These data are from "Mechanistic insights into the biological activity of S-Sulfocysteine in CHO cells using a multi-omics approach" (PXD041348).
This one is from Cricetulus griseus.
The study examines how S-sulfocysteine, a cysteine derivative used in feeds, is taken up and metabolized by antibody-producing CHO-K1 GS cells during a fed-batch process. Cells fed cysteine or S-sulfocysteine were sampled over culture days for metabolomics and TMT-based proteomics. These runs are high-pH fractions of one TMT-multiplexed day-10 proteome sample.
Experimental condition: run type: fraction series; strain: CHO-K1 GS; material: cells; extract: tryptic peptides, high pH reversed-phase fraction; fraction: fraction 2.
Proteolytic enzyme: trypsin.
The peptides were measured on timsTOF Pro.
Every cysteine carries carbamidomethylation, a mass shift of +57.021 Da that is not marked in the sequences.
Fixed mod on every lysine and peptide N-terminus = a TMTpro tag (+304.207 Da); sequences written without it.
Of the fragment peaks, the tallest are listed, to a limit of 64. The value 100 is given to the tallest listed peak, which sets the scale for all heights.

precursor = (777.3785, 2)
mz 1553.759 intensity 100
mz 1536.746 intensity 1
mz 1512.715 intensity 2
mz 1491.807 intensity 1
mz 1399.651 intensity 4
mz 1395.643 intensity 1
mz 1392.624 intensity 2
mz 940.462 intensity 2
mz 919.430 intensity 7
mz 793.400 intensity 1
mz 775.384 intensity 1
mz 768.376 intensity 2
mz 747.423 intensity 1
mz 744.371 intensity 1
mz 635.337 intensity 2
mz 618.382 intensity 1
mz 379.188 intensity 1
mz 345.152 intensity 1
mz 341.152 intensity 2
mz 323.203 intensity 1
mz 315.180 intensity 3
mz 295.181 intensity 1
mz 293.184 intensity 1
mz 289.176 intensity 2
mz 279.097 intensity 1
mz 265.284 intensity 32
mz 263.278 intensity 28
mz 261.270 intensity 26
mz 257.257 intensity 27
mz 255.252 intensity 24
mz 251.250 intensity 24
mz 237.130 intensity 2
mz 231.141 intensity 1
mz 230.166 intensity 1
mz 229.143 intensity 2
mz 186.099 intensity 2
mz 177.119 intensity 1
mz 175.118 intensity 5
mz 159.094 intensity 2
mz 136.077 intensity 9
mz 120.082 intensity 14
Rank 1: QSDGTFYEFR [probable]
Modified residues: only the fixed ones
Chemical formula: C64[13C]7H101N15[15N]2O22
Theoretical neutral mass: 1552.7483 Da
Matched intensity: 41%
Bond coverage: 4 of 9
Source protein: Nipsnap homolog 3B (LOC100760938, A0A8C2MY18)
Location: 31-40
Protein's organism: Cricetulus griseus
Precursor neutral mass: 1552.742 Da
Residues the ladder does not order: Q1-D3, G4-T5, Y7-F9
Interpreted peaks: 1553.759 -> p, 120.082 -> imm. F, 136.077 -> imm. Y, 919.430 -> y7, 175.118 -> y1, 768.376 -> p-18^2+, 635.337 -> b3, 940.462 -> b6, 793.400 -> b5, 775.384 -> b5-18